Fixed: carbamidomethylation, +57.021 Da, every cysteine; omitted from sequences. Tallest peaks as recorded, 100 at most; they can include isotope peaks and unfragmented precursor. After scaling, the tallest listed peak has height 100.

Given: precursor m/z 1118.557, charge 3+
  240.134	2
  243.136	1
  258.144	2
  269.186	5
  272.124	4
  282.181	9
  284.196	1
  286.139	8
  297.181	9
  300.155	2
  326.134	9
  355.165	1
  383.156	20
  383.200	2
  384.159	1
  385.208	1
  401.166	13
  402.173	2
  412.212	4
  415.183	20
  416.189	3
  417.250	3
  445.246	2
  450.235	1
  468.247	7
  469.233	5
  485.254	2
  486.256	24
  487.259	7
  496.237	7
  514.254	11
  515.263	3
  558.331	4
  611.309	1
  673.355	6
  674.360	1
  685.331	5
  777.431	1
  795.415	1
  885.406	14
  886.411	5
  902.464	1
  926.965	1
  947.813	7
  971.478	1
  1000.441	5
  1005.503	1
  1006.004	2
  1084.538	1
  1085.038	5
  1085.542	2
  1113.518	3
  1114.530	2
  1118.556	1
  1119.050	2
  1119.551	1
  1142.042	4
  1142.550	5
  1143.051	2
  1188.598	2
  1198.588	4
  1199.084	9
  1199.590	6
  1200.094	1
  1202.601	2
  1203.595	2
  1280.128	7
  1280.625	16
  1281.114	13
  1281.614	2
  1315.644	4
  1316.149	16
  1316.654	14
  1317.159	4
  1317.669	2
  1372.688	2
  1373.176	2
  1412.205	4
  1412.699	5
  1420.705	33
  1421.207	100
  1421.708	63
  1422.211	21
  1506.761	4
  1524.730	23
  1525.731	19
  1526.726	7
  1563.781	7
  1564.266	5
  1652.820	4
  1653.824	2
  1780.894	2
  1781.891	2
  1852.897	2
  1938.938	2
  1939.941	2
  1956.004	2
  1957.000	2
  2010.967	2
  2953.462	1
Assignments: y3 +FYR 485.254 | y5 +AE 685.331 | y7 +AE 885.406 | y8 +D 1000.441 | y9 +I 1113.518 | y13 1524.730 | y14 +K 1652.820 | y15 +Q 1780.894 | y17 +SA 1938.938 | y18^2 +A 1005.503 | y20^2 +SA 1084.538 | y21^2 +D 1142.042 | y22^2 +L 1198.588 | y23^2 +Y 1280.128 | y24^2 +A 1315.644 | y26^2 +PL 1420.705 | y27 +L 2953.462 | b4 401.166 | b5 +L 514.254 | b6 +P 611.309 | b8 +LA 795.415 | y26-NH3^2 1412.205 | b3-H2O 326.134 | b4-H2O 383.156 | b5-H2O 496.237 | a5 486.256 | prec^3 1118.556 | internal VN[+0.9840]G 272.124 | internal PLA 282.181 | internal N[+0.9840]GL 286.139 | internal IDA 300.155 | internal VN[+0.9840]GL 385.208 | internal PLAY 445.246 | internal PLAYL 558.331 | internal PLAYLD 673.355 | b4-H2O isotope 384.159 | b4 isotope 402.173 | a5 isotope 487.259 | internal PLAYLD isotope 674.360 | y7 isotope 886.411 | y18^2 isotope 1006.004 | y9 isotope 1114.530 | y21^2 isotope 1142.550 | y21^2 2nd isotope 1143.051 | y22^2 isotope 1199.084 | y22^2 2nd isotope 1199.590 | y22^2 3rd isotope 1200.094 | y23^2 isotope 1280.625 | y26-NH3^2 isotope 1412.699 | y26^2 isotope 1421.207 | y26^2 2nd isotope 1421.708 | y26^2 3rd isotope 1422.211 | y13 isotope 1525.731 | y13 2nd isotope 1526.726 | y14 isotope 1653.824 | y15 isotope 1781.891 | y17 isotope 1939.941
Peptide: EVN[+0.9840]GLPLAYLDSAASAQKPSQVIDAEAEFYR
Posterior probability: 95%
Mods: deamidation on N3 | Theoretical neutral mass: 3352.6463 Da | Bonds covered: 18 of 30 | Protein match: Cysteine desulfurase (sufS, Q7ADI4) | Residues: 18-48 | Neutral mass: 3352.649 Da | Residues whose order the peaks leave open: E1-G4, S12-A13, S15-A16, P19-V22, A25-E26, A27-E28, F29-R31

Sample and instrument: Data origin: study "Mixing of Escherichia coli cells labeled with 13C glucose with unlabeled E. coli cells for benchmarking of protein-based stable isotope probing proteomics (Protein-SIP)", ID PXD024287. The sample originates from Escherichia coli. Recorded for this sample: strain: K-12; material: cell pellet; medium: M9 minimal medium with glucose. Digestion enzyme: trypsin. MS2 spectra: HCD, acquired on Q Exactive Plus.